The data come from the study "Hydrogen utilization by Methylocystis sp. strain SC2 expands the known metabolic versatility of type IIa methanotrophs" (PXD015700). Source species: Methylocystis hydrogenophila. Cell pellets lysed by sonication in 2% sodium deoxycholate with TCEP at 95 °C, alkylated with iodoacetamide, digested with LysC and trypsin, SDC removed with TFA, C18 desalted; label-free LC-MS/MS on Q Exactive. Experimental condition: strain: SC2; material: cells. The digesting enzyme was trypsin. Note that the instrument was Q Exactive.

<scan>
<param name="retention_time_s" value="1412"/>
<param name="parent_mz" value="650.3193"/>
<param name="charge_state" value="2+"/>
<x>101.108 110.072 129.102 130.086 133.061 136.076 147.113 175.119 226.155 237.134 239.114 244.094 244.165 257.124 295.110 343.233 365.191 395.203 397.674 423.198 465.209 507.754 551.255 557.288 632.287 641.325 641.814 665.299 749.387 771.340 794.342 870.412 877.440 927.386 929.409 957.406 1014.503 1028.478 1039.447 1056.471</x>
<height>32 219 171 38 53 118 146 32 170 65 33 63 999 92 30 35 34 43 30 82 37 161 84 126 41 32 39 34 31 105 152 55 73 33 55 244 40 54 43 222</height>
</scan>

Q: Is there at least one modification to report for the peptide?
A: No, none to report.

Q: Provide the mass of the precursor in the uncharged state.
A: 1298.624 Da, which is the difference m/z − 1.00728 multiplied by 2.

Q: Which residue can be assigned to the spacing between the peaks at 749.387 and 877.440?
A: A residue mass of 128.059, that of glutamine (Q), matches the observed gap of 128.053.

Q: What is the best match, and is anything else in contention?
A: ADVHQNEYVPK [99%]

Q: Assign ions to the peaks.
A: y1 at 147.113, y2 at 244.165, y3 at 343.233, y6 at 749.387, y7 at 877.440, y8 at 1014.503, y8^2+ at 507.754, y9^2+ at 557.288, b4 at 423.198, b5 at 551.255, b6 at 665.299, b7 at 794.342, b7^2+ at 397.674, b8 at 957.406, b9 at 1056.471, y1-H2O at 129.102, y1-NH3 at 130.086, y2-H2O at 226.155, b9-NH3 at 1039.447, a4 at 395.203, a8 at 929.409, a9 at 1028.478, internal VH at 237.134, internal NE at 244.094, internal VHQ at 365.191, immonium K at 101.108, immonium H at 110.072, immonium Y at 136.076

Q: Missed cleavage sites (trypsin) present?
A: None.

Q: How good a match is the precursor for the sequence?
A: The theoretical value, m/z 650.3200, yields a relative error of -1.1 ppm.